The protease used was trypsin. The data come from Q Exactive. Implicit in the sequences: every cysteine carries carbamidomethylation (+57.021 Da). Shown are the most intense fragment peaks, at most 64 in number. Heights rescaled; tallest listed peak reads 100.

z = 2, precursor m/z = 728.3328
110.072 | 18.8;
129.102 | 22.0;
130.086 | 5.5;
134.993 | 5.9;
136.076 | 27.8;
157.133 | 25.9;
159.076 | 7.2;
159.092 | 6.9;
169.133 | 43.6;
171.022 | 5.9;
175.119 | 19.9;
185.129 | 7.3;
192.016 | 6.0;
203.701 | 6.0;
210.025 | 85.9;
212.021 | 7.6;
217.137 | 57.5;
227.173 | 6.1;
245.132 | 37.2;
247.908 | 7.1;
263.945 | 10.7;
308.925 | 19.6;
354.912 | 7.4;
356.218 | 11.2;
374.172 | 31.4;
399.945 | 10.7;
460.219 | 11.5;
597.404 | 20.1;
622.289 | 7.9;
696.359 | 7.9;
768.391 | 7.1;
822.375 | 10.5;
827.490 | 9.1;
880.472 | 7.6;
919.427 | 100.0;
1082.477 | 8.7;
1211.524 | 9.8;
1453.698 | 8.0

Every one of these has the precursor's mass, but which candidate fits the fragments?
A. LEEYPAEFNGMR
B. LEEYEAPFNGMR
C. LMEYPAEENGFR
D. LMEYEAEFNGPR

C - LMEYPAEENGFR.

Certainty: 99%
Ion assignments:
- y(1) +R, 175.119
- y(5), 622.289
- y(7) +AE, 822.375
- y(8) +P, 919.427
- y(8)++, 460.219
- y(9) +Y, 1082.477
- y(10) +E, 1211.524
- b(2) +LM, 245.132
- b(3) +E, 374.172
- a(2), 217.137
- imm(Y), 136.076